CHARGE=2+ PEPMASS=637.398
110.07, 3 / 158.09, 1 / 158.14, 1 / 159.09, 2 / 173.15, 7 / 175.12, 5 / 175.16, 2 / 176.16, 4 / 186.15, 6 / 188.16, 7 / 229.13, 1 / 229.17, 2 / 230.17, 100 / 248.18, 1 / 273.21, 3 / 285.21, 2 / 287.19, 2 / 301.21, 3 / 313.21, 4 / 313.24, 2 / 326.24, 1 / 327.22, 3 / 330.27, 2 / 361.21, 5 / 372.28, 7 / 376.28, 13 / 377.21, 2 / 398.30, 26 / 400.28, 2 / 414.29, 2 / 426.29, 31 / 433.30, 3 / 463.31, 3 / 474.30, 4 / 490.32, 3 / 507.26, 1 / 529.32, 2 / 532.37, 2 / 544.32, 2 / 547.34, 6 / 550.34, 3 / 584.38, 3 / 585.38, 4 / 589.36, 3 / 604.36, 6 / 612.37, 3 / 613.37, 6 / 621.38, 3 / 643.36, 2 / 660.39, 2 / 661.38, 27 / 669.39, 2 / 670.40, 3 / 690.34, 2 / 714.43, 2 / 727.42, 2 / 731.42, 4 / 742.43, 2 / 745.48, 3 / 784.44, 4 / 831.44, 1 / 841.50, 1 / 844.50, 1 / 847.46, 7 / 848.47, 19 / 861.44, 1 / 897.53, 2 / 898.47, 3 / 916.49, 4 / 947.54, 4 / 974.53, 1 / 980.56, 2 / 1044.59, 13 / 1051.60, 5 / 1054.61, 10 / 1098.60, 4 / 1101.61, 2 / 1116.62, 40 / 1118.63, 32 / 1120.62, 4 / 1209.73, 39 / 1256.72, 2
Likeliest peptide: [TMT6plex]-GLEGGVVGK[TMT6plex]
Est. probability: 80%
Other possibilities: something unlisted, 20%
Neutral mass: 1272.781 Da
Identified fragments: tag ion = 230.17 | b1 = 287.19 | a2 = 372.28 | y1 = 376.28 | b2 = 400.28 | y2 = 433.30 | b3 = 529.32 | y3 = 532.37 | b5 = 643.36 | a6 = 714.43 | b6 = 742.43 | y6 = 745.48 | b7 = 841.50

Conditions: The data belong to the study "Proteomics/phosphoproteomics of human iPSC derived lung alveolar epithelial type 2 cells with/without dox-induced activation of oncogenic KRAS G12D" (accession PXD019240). The sample originates from Homo sapiens. Recorded for this sample: strain: iPSC line with NKX2-1 GFP and SFTPC tdTomato reporters; material: iPSC-derived alveolar epithelial type 2 cells; genotype: doxycycline-inducible KRAS G12D in AAVS1; extract: whole proteome; tmt mix: doxycycline vs vehicle. Proteins were subjected to digestion with trypsin. Run on Q Exactive HF-X. Fragment peaks have been charge-reduced to 1+ wherever their charge could be determined.